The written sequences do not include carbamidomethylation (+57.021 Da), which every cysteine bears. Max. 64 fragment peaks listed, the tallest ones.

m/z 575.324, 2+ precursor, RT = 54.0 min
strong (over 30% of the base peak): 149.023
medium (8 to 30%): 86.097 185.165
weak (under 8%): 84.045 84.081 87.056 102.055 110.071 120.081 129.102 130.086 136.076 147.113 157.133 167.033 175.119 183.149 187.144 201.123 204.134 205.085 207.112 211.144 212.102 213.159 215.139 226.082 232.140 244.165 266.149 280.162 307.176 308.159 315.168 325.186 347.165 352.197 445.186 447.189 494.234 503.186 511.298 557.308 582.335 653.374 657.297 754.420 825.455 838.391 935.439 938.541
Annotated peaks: y5 = 511.30, y6 +A = 582.34, y7 +A = 653.37, y8 +T = 754.42, y9 +A = 825.46, y10 +L = 938.54, b2 +NP = 212.10, b3 +L = 325.19, y3-NH3 = 352.20, b3-H2O = 307.18, b3-NH3 = 308.16, a1 = 87.06, Imm-L/I = 86.10
Likeliest peptide: NPLATAAAAPRP - 99%
Modifications: none
Bond coverage: 6 of 11
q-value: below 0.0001
Measured neutral mass: 1148.633 Da
Residues the ladder does not order: N1-P2, A8-P12

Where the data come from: The sample was prepared from Schistosoma mansoni. Sample details: material: male head; time: adult, 45 days after mouse infection; sex: male. The digestion used trypsin.